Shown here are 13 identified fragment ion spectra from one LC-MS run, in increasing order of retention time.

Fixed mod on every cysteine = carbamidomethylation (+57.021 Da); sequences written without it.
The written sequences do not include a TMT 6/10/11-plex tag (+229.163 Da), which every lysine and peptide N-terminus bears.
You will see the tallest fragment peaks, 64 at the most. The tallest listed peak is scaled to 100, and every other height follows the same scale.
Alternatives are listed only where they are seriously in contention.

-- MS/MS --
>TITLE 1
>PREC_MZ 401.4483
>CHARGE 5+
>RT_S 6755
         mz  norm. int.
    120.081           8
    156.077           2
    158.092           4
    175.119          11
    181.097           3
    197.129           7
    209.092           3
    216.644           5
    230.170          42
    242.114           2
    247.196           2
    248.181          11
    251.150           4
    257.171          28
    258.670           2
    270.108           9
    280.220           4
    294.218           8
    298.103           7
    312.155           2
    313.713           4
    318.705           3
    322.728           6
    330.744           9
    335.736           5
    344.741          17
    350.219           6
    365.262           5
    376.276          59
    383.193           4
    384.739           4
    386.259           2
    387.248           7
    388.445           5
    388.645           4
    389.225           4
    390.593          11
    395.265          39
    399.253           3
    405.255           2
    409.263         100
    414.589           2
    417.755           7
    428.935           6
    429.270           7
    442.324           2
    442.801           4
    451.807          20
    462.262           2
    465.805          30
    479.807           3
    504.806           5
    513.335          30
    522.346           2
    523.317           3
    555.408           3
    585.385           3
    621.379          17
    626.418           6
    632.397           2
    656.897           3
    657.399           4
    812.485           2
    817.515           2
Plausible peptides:
1) KTELIM(ox)DAIHK picked at isotope +1 (90%)
Order not fixed by the main ion series: D7-A8
Identified fragments:
| m/z | ion |
|---|---|
| 230.17 | whole tag |
| 251.15 | int. IH |
| 257.17 | y(2)++ |
| 294.22 | b(1)++ |
| 313.71 | y(3)++ |
| 335.74 | b(2)-H2O++ |
| 344.74 | b(2)++ |
| 376.28 | y(1)+ |
| 388.45 | prec-CH4SO^5 |
| 388.65 | prec-CH4SO^5 M+1 |
| 409.26 | b(3)++ |
| 465.81 | b(4)++ |
| 513.34 | y(2)+ |
| 522.35 | b(5)++ |
| 626.42 | y(3)+ |
| 812.49 | y(5)+ |
| 817.52 | b(3)+ |

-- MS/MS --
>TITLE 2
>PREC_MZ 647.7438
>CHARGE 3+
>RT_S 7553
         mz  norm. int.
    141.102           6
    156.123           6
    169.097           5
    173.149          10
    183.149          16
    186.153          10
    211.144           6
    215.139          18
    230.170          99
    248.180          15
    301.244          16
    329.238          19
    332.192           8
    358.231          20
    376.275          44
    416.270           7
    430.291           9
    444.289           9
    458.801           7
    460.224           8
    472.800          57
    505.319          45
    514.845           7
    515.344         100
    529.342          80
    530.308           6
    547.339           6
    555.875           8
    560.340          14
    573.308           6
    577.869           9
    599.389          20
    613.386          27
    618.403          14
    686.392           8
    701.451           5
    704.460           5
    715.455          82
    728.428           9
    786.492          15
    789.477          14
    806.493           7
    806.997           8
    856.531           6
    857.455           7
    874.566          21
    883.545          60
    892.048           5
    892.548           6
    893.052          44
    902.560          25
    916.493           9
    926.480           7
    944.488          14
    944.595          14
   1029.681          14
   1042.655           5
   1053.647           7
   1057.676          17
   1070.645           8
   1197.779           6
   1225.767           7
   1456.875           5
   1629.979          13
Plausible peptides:
1) VSNKGLPAPIEK picked at isotope +1 (99%)
Order not fixed by the main ion series: none
Identified fragments:
| m/z | ion |
|---|---|
| 141.10 | int. PA-CO |
| 169.10 | int. PA |
| 183.15 | int. LP-CO |
| 211.14 | int. LP |
| 230.17 | whole tag |
| 301.24 | a(1)+ |
| 329.24 | b(1)+ |
| 358.23 | y(4)++ |
| 376.28 | y(1)+ |
| 416.27 | b(2)+ |
| 444.29 | b(4)++ |
| 472.80 | b(5)++ |
| 505.32 | y(2)+ |
| 529.34 | b(6)++ |
| 530.31 | b(3)+ |
| 577.87 | b(7)++ |
| 613.39 | b(8)++ |
| 618.40 | y(3)+ |
| 715.46 | y(4)+ |
| 786.49 | y(5)+ |
| 806.49 | y(11)++ |
| 807.00 | y(11)++ M+1 |
| 883.55 | y(6)+ |
| 944.60 | b(5)+ |
| 1029.68 | a(6)+ |
| 1053.65 | y(8)+ |
| 1057.68 | b(6)+ |
| 1197.78 | a(8)+ |
| 1225.77 | b(8)+ |

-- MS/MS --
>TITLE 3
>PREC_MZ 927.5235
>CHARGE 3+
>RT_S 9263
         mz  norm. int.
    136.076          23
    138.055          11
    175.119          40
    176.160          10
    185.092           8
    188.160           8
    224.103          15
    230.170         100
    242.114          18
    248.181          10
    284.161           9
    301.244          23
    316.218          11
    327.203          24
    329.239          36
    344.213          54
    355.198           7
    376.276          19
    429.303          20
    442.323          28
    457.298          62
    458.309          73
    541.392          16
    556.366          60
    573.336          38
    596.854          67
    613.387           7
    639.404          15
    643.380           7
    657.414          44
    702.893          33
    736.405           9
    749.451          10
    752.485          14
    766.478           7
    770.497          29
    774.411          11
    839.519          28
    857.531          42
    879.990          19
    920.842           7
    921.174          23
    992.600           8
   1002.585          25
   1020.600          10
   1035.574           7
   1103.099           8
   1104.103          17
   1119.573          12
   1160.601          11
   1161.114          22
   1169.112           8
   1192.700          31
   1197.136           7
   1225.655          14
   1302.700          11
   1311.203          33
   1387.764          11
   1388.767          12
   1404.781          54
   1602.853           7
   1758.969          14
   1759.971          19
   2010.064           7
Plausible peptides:
1) NLVTISYPSGIPDGQLQAYRK picked at isotope +2 (99%)
Order not fixed by the main ion series: P8-I11, P12-D13, G14-Q17, A18-R20
Identified fragments:
| m/z | ion |
|---|---|
| 136.08 | Imm-Y |
| 185.09 | int. PS |
| 224.10 | int. PSG-H2O |
| 230.17 | whole tag |
| 242.11 | int. PSG |
| 316.22 | a(1)+ |
| 344.21 | b(1)+ |
| 355.20 | int. PSGI |
| 376.28 | y(1)+ |
| 429.30 | a(2)+ |
| 457.30 | b(2)+ |
| 556.37 | b(3)+ |
| 596.85 | y(8)++ |
| 639.40 | b(4)-H2O+ |
| 657.41 | b(4)+ |
| 702.89 | y(10)++ |
| 749.45 | y(4)-NH3+ |
| 752.49 | b(5)-H2O+ |
| 766.48 | y(4)+ |
| 770.50 | b(5)+ |
| 839.52 | b(6)-H2O+ |
| 857.53 | b(6)+ |
| 879.99 | y(14)++ |
| 921.17 | prec-NH3+++ |
| 992.60 | a(7)+ |
| 1002.59 | b(7)-H2O+ |
| 1020.60 | b(7)+ |
| 1103.10 | y(18)-H2O++ |
| 1192.70 | y(8)+ |
| 1387.76 | y(10)-NH3+ |
| 1388.77 | y(10)-NH3+ M+1 |
| 1404.78 | y(10)+ |
| 1758.97 | y(14)+ |
| 1759.97 | y(14)+ M+1 |

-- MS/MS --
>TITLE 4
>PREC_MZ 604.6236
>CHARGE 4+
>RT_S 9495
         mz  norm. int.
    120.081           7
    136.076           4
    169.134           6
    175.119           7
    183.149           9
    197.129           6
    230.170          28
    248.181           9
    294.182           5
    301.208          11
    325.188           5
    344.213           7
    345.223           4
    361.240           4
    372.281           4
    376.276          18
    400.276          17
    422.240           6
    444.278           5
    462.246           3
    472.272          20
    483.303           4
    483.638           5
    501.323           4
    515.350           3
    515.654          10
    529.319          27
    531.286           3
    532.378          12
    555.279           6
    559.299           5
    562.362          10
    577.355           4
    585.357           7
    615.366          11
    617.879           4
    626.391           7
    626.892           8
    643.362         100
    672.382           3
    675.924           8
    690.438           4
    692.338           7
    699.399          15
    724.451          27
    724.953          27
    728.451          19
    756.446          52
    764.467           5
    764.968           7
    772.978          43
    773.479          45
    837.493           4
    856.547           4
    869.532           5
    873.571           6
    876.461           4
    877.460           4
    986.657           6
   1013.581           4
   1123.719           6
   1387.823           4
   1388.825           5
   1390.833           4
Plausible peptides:
1) AVENLIPPVQHILLDRK picked at isotope +2 (99%)
Order not fixed by the main ion series: L13-D15
Identified fragments:
| m/z | ion |
|---|---|
| 169.13 | int. PV-CO |
| 197.13 | int. PV |
| 230.17 | whole tag |
| 294.18 | int. PPV |
| 301.21 | b(1)+ |
| 325.19 | int. PVQ |
| 372.28 | a(2)+ |
| 376.28 | y(1)+ |
| 400.28 | b(2)+ |
| 422.24 | int. PPVQ |
| 462.25 | int. PVQH |
| 483.30 | y(10)+++ |
| 483.64 | y(10)+++ M+1 |
| 501.32 | a(3)+ |
| 515.35 | y(2)-NH3+ |
| 515.65 | y(11)+++ |
| 529.32 | b(3)+ |
| 532.38 | y(2)+ |
| 559.30 | int. PPVQH |
| 562.36 | y(7)++ |
| 615.37 | a(4)+ |
| 617.88 | y(8)-NH3++ |
| 626.39 | y(8)++ |
| 626.89 | y(8)++ M+1 |
| 643.36 | b(4)+ |
| 672.38 | int. PPVQHI |
| 675.92 | y(9)++ |
| 724.45 | y(10)++ |
| 724.95 | y(10)++ M+1 |
| 728.45 | a(5)+ |
| 756.45 | b(5)+ |
| 764.47 | y(11)-NH3++ |
| 764.97 | y(11)-NH3++ M+1 |
| 772.98 | y(11)++ |
| 773.48 | y(11)++ M+1 |
| 856.55 | y(5)-NH3+ |
| 869.53 | b(6)+ |
| 873.57 | y(5)+ |
| 986.66 | y(6)+ |
| 1123.72 | y(7)+ |

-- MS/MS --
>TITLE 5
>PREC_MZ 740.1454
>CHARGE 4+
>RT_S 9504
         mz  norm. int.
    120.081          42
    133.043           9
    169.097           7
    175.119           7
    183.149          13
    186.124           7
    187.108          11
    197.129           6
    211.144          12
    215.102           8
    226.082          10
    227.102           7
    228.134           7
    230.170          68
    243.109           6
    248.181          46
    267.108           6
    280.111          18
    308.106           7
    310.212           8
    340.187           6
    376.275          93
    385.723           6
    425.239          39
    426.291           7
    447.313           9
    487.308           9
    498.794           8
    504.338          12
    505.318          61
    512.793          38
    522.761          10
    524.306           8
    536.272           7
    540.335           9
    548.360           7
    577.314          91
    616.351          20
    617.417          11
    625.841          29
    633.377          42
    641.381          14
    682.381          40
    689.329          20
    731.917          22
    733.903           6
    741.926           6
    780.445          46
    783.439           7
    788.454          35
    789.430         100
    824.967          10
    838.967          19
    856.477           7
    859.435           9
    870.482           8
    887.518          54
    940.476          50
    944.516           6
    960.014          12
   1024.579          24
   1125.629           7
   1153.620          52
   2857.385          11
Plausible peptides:
1) PVNTFVHEPLVDVQNVCFQEK (99%)
Order not fixed by the main ion series: P1-V2, Q14-N15
Identified fragments:
| m/z | ion |
|---|---|
| 120.08 | Imm-F |
| 133.04 | Imm-C(cam) |
| 183.15 | int. PL-CO |
| 187.11 | int. VD-CO |
| 211.14 | int. PL |
| 215.10 | int. VD |
| 227.10 | int. EP |
| 228.13 | int. VQ |
| 230.17 | whole tag |
| 243.11 | int. QN |
| 267.11 | int. HE |
| 280.11 | int. CF-CO |
| 308.11 | int. CF |
| 310.21 | int. PLV |
| 340.19 | int. EPL |
| 376.28 | y(1)+ |
| 425.24 | int. PLVD |
| 426.29 | b(2)+ |
| 487.31 | y(2)-H2O+ |
| 505.32 | y(2)+ |
| 512.79 | b(7)++ |
| 524.31 | int. PLVDV |
| 540.34 | b(3)+ |
| 577.31 | b(8)++ |
| 616.35 | y(3)-NH3+ |
| 625.84 | b(9)++ |
| 633.38 | y(3)+ |
| 641.38 | b(4)+ |
| 682.38 | b(10)++ |
| 731.92 | b(11)++ |
| 780.45 | y(4)+ |
| 788.45 | b(5)+ |
| 789.43 | b(12)++ |
| 838.97 | b(13)++ |
| 887.52 | b(6)+ |
| 940.48 | y(5)+ |
| 960.01 | b(15)++ |
| 1024.58 | b(7)+ |
| 1125.63 | a(8)+ |
| 1153.62 | b(8)+ |

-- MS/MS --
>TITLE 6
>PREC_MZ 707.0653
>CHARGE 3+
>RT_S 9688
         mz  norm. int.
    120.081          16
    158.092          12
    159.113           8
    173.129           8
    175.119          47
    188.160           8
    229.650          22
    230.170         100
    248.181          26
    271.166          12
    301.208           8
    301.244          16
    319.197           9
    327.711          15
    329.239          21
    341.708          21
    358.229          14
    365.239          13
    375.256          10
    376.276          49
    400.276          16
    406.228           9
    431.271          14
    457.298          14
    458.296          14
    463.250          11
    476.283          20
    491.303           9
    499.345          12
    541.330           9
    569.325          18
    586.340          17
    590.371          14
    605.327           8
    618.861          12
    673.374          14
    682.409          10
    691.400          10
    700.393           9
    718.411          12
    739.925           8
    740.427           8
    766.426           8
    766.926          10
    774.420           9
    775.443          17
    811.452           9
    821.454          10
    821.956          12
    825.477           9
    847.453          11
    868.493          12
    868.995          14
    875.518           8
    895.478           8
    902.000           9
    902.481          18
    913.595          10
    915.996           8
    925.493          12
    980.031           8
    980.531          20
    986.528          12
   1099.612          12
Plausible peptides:
1) VQESTQVLRELETSLR picked at isotope +2 (99%)
Order not fixed by the main ion series: V7-R9, T13-L15
Identified fragments:
| m/z | ion |
|---|---|
| 158.09 | y(1)-NH3+ |
| 175.12 | y(1)+ |
| 230.17 | whole tag |
| 301.24 | a(1)+ |
| 329.24 | b(1)+ |
| 457.30 | b(2)+ |
| 476.28 | y(4)+ |
| 586.34 | b(3)+ |
| 605.33 | y(5)+ |
| 673.37 | b(4)+ |
| 700.39 | b(10)++ |
| 718.41 | y(6)+ |
| 766.43 | y(13)++ |
| 766.93 | y(13)++ M+1 |
| 774.42 | b(5)+ |
| 821.45 | b(12)++ |
| 821.96 | b(12)++ M+1 |
| 847.45 | y(7)+ |
| 902.48 | b(6)+ |
| 986.53 | y(8)-NH3+ |
| 1099.61 | y(9)-NH3+ |

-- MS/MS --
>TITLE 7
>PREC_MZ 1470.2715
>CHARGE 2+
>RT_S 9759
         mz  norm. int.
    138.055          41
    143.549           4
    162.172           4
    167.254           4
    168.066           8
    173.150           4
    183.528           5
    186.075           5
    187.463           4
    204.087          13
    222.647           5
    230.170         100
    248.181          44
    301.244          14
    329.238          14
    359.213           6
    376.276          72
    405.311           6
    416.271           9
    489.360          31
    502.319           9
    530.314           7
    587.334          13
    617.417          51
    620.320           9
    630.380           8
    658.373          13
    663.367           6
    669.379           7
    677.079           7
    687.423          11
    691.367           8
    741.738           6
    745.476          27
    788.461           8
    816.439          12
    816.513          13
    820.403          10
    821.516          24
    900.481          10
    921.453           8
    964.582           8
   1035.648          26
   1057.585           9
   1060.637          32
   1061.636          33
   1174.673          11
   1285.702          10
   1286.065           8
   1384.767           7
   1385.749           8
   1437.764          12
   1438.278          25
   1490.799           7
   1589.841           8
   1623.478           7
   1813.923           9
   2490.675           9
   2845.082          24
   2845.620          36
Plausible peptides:
1) VSNGAGTM(ox)SVSLVADENPFAQGALK picked at isotope +2 (98%)
Order not fixed by the main ion series: G6-T7, M8-E16, P18-F19, G22-A23
Identified fragments:
| m/z | ion |
|---|---|
| 230.17 | whole tag |
| 301.24 | a(1)+ |
| 329.24 | b(1)+ |
| 376.28 | y(1)+ |
| 416.27 | b(2)+ |
| 489.36 | y(2)+ |
| 502.32 | a(3)+ |
| 530.31 | b(3)+ |
| 587.33 | b(4)+ |
| 617.42 | y(4)+ |
| 630.38 | a(5)+ |
| 658.37 | b(5)+ |
| 745.48 | y(5)+ |
| 816.44 | b(7)+ |
| 816.51 | y(6)+ |
| 1060.64 | y(8)+ |
| 1061.64 | y(8)+ M+1 |
| 1174.67 | y(9)+ |
| 1285.70 | y(10)-H2O+ |
| 1384.77 | b(13)-CH4SO+ |

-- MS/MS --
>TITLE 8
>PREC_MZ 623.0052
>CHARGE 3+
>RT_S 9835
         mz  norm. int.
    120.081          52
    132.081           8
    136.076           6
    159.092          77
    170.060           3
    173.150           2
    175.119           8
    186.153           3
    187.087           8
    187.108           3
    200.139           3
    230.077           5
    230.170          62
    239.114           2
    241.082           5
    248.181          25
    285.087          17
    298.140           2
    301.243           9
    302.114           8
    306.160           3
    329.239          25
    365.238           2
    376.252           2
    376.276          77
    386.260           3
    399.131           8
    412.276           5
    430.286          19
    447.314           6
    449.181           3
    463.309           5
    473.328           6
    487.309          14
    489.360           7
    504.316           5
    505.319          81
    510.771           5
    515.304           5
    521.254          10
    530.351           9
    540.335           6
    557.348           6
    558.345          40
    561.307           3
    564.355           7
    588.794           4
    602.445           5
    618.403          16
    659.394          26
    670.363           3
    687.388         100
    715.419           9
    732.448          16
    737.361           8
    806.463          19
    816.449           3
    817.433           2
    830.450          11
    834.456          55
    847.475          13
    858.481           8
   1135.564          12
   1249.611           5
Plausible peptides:
1) VTQEFWDNLEK (99%)
Order not fixed by the main ion series: none
Identified fragments:
| m/z | ion |
|---|---|
| 120.08 | Imm-F |
| 159.09 | Imm-W |
| 230.08 | int. DN |
| 230.17 | whole tag |
| 301.24 | a(1)+ |
| 302.11 | int. WD |
| 329.24 | b(1)+ |
| 376.28 | y(1)+ |
| 412.28 | b(2)-H2O+ |
| 430.29 | b(2)+ |
| 449.18 | int. FWD |
| 487.31 | y(2)-H2O+ |
| 505.32 | y(2)+ |
| 530.35 | a(3)+ |
| 540.34 | b(3)-H2O+ |
| 558.35 | b(3)+ |
| 618.40 | y(3)+ |
| 659.39 | a(4)+ |
| 670.36 | b(4)-NH3+ |
| 687.39 | b(4)+ |
| 715.42 | y(4)-NH3+ |
| 732.45 | y(4)+ |
| 806.46 | a(5)+ |
| 816.45 | b(5)-H2O+ |
| 817.43 | b(5)-NH3+ |
| 830.45 | y(5)-NH3+ |
| 834.46 | b(5)+ |
| 847.48 | y(5)+ |
| 1135.56 | b(7)+ |
| 1249.61 | b(8)+ |

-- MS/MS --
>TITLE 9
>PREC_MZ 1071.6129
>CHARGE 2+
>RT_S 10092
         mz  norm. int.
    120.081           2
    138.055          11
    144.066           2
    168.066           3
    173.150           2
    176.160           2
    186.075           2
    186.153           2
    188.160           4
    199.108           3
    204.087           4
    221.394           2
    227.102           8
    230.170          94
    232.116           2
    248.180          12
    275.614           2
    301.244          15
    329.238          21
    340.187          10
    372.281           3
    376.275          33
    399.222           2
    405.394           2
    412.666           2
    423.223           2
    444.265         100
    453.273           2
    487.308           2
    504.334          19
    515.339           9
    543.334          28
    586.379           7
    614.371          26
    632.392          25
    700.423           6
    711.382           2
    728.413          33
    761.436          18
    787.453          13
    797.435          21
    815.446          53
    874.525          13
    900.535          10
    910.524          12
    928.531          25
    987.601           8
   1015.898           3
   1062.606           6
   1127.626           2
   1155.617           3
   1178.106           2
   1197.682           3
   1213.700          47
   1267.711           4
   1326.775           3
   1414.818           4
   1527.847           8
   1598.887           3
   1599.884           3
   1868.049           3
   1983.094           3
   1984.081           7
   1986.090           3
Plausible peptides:
1) VDVANSLPELLEQQK picked at isotope +1 (99%)
Order not fixed by the main ion series: P8-E9
Identified fragments:
| m/z | ion |
|---|---|
| 199.11 | int. PE-CO |
| 227.10 | int. PE |
| 230.17 | whole tag |
| 301.24 | a(1)+ |
| 329.24 | b(1)+ |
| 340.19 | int. LPE |
| 376.28 | y(1)+ |
| 444.27 | b(2)+ |
| 453.27 | int. LPEL |
| 487.31 | y(2)-NH3+ |
| 504.33 | y(2)+ |
| 515.34 | a(3)+ |
| 543.33 | b(3)+ |
| 586.38 | a(4)+ |
| 614.37 | b(4)+ |
| 632.39 | y(3)+ |
| 700.42 | a(5)+ |
| 711.38 | b(5)-NH3+ |
| 728.41 | b(5)+ |
| 761.44 | y(4)+ |
| 787.45 | a(6)+ |
| 797.44 | b(6)-H2O+ |
| 815.45 | b(6)+ |
| 874.53 | y(5)+ |
| 900.54 | a(7)+ |
| 910.52 | b(7)-H2O+ |
| 928.53 | b(7)+ |
| 987.60 | y(6)+ |
| 1062.61 | prec-NH3++ |
| 1213.70 | y(8)+ |
| 1267.71 | b(10)+ |
| 1326.78 | y(9)+ |
| 1527.85 | y(11)+ |
| 1598.89 | y(12)+ |
| 1599.88 | y(12)+ M+1 |

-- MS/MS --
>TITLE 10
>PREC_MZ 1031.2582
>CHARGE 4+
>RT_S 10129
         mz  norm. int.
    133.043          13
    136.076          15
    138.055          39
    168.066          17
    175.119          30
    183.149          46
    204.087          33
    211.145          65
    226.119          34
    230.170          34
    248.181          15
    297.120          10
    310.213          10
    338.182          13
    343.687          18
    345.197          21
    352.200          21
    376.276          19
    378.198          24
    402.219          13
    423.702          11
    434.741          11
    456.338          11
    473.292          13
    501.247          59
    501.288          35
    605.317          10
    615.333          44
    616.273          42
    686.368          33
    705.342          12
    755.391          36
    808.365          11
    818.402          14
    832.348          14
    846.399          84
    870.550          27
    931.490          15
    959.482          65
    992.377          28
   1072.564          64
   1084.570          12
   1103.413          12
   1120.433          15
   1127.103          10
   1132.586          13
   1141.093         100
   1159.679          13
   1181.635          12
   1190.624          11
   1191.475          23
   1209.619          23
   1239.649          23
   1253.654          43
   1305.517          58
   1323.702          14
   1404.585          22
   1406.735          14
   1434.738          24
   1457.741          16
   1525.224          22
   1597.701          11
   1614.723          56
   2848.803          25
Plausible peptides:
1) DGVNACILPLLQIDRDSGNPQPLVNAQCTDDYYR picked at isotope +2 (98%)
Order not fixed by the main ion series: P9-N19, P20-Q21, P22-L23, T29-D30
Identified fragments:
| m/z | ion |
|---|---|
| 133.04 | Imm-C(cam) |
| 136.08 | Imm-Y |
| 175.12 | y(1)+ |
| 183.15 | int. LP-CO |
| 211.15 | int. LP |
| 226.12 | int. PQ |
| 230.17 | whole tag |
| 310.21 | int. PLV |
| 338.18 | y(2)+ |
| 345.20 | b(1)+ |
| 402.22 | b(2)+ |
| 473.29 | a(3)+ |
| 501.25 | y(3)+ |
| 501.29 | b(3)+ |
| 615.33 | b(4)+ |
| 616.27 | y(4)+ |
| 686.37 | b(5)+ |
| 818.40 | a(6)+ |
| 832.35 | y(6)+ |
| 846.40 | b(6)+ |
| 931.49 | a(7)+ |
| 959.48 | b(7)+ |
| 992.38 | y(7)+ |
| 1072.56 | b(8)+ |
| 1103.41 | y(8)-NH3+ |
| 1120.43 | y(8)+ |
| 1132.59 | b(19)-NH3++ |
| 1141.09 | b(19)++ |
| 1191.48 | y(9)+ |
| 1253.65 | b(21)++ |
| 1305.52 | y(10)+ |
| 1404.59 | y(11)+ |
| 1597.70 | y(13)-NH3+ |
| 1614.72 | y(13)+ |

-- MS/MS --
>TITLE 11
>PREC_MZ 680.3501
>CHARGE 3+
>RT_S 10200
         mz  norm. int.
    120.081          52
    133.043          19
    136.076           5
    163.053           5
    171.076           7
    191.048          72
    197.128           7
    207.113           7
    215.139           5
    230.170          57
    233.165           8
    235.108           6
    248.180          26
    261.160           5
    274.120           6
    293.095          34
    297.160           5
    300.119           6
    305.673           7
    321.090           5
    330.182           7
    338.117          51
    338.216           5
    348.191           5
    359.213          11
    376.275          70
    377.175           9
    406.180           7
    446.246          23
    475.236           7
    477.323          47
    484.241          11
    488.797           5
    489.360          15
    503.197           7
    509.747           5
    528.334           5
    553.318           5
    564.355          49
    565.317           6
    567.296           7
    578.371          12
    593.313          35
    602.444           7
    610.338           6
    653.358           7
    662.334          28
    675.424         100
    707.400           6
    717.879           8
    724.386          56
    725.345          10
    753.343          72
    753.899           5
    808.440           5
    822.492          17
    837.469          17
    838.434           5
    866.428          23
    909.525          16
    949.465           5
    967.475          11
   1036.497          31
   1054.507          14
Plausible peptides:
1) ESFCITSFLCSTK picked at isotope +1 (99%)
Order not fixed by the main ion series: none
Identified fragments:
| m/z | ion |
|---|---|
| 120.08 | Imm-F |
| 133.04 | Imm-C(cam) |
| 197.13 | int. IT-H2O |
| 207.11 | int. SF-CO |
| 215.14 | int. IT |
| 230.17 | whole tag |
| 233.17 | int. FL-CO |
| 235.11 | int. SF |
| 261.16 | int. FL |
| 274.12 | int. CI |
| 330.18 | int. SFL-H2O |
| 348.19 | int. SFL |
| 359.21 | b(1)+ |
| 376.28 | y(1)+ |
| 446.25 | b(2)+ |
| 477.32 | y(2)+ |
| 564.36 | y(3)+ |
| 565.32 | a(3)+ |
| 593.31 | b(3)+ |
| 724.39 | y(4)+ |
| 725.35 | a(4)+ |
| 753.34 | b(4)+ |
| 837.47 | y(5)+ |
| 838.43 | a(5)+ |
| 866.43 | b(5)+ |
| 949.47 | b(6)-H2O+ |
| 967.48 | b(6)+ |
| 1036.50 | b(7)-H2O+ |
| 1054.51 | b(7)+ |

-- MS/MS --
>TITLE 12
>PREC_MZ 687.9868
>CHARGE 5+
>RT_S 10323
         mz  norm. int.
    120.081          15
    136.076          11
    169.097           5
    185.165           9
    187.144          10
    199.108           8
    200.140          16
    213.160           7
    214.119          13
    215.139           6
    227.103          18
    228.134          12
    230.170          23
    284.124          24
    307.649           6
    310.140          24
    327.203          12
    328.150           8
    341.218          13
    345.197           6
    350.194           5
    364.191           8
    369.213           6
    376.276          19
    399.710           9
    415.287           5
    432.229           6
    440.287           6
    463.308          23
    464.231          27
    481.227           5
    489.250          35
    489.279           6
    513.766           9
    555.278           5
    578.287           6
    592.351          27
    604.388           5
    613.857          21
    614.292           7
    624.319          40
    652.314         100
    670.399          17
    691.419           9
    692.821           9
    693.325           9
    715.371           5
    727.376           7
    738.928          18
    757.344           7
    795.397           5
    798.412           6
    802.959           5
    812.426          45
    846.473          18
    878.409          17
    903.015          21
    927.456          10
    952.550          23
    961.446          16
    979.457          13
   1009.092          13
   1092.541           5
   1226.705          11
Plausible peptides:
1) DSGYPETLVNLIVLSQHLGKPPEVTNR picked at isotope +1 (95%)
Order not fixed by the main ion series: P5-E6, V9-L11, G19-K20, P22-E23, V24-R27
Identified fragments:
| m/z | ion |
|---|---|
| 136.08 | Imm-Y |
| 185.17 | int. LV-CO |
| 187.14 | int. TL-CO |
| 199.11 | int. PE-CO |
| 200.14 | int. NL-CO |
| 213.16 | int. LV |
| 214.12 | int. VN |
| 215.14 | int. TL |
| 227.10 | int. PE |
| 228.13 | int. NL |
| 230.17 | whole tag |
| 310.14 | int. PET-H2O |
| 327.20 | int. LVN |
| 328.15 | int. PET |
| 341.22 | int. NLI |
| 345.20 | b(1)+ |
| 415.29 | int. GK |
| 432.23 | b(2)+ |
| 440.29 | int. LVNL |
| 489.25 | b(3)+ |
| 489.28 | y(4)+ |
| 613.86 | y(9)++ |
| 624.32 | a(4)+ |
| 652.31 | b(4)+ |
| 670.40 | y(10)++ |
| 715.37 | y(6)+ |
| 738.93 | y(11)++ |
| 795.40 | y(7)-NH3+ |
| 802.96 | y(12)++ |
| 812.43 | y(7)+ |
| 846.47 | y(13)++ |
| 878.41 | b(6)+ |
| 903.02 | y(14)++ |
| 952.55 | y(15)++ |
| 961.45 | b(7)-H2O+ |
| 979.46 | b(7)+ |
| 1009.09 | y(16)++ |
| 1092.54 | b(8)+ |
| 1226.71 | y(9)+ |

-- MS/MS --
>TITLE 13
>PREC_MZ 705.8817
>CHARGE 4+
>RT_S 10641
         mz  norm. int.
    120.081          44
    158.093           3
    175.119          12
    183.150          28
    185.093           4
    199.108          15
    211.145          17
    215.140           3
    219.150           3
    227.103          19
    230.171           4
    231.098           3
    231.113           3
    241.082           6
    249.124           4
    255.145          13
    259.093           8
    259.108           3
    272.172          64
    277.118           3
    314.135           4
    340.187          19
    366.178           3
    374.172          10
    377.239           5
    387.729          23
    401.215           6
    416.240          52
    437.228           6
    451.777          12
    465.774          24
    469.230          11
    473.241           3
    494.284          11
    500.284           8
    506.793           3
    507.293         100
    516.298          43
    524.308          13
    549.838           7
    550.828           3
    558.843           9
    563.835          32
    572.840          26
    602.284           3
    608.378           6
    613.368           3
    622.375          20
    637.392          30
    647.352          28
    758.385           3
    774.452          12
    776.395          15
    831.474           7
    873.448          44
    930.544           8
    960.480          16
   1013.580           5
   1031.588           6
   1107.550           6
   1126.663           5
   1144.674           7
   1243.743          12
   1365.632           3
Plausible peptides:
1) FFLHGVTLVPIEEFSPEFVEPR picked at isotope +2 (99%)
Order not fixed by the main ion series: P10-I11
Identified fragments:
| m/z | ion |
|---|---|
| 120.08 | Imm-F |
| 158.09 | y(1)-NH3+ |
| 175.12 | y(1)+ |
| 183.15 | int. PI-CO |
| 185.09 | int. SP |
| 199.11 | int. PE-CO |
| 211.15 | int. PI |
| 215.14 | int. TL |
| 227.10 | int. PE |
| 230.17 | whole tag |
| 231.10 | int. EE-CO |
| 241.08 | int. EE-H2O |
| 249.12 | int. EF-CO |
| 255.15 | y(2)-NH3+ |
| 259.09 | int. EE |
| 259.11 | int. EF-H2O |
| 272.17 | y(2)+ |
| 277.12 | int. EF |
| 314.14 | int. SPE |
| 340.19 | int. PIE |
| 374.17 | int. PEF |
| 377.24 | b(1)+ |
| 387.73 | b(4)++ |
| 401.22 | y(3)+ |
| 416.24 | b(5)++ |
| 437.23 | y(7)++ |
| 465.77 | b(6)++ |
| 469.23 | int. PIEE |
| 473.24 | int. PEFV |
| 500.28 | y(4)+ |
| 507.29 | b(7)-H2O++ |
| 516.30 | b(7)++ |
| 524.31 | b(2)+ |
| 563.84 | b(8)-H2O++ |
| 572.84 | b(8)++ |
| 602.28 | int. PEFVE |
| 613.37 | b(9)-H2O++ |
| 622.38 | b(9)++ |
| 637.39 | b(3)+ |
| 647.35 | y(5)+ |
| 758.39 | y(6)-H2O+ |
| 774.45 | b(4)+ |
| 776.40 | y(6)+ |
| 831.47 | b(5)+ |
| 873.45 | y(7)+ |
| 930.54 | b(6)+ |
| 960.48 | y(8)+ |
| 1013.58 | b(7)-H2O+ |
| 1031.59 | b(7)+ |
| 1107.55 | y(9)+ |
| 1126.66 | b(8)-H2O+ |
| 1144.67 | b(8)+ |
| 1243.74 | b(9)+ |
| 1365.63 | y(11)+ |

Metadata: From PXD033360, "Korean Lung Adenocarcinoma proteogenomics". Organism of origin: Homo sapiens. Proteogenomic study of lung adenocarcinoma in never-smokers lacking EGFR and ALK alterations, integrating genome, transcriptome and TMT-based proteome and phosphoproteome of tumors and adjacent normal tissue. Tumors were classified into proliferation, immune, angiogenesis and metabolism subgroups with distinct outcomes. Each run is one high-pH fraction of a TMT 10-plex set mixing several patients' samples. Sample conditions: material: lung tissue; clinical group: never-smoker lung adenocarcinoma without EGFR or ALK alteration; extract: tryptic peptides, high-pH reversed-phase fraction, global proteome; fraction: 19. For digestion, trypsin was used. Data were collected with HCD fragmentation on Q Exactive.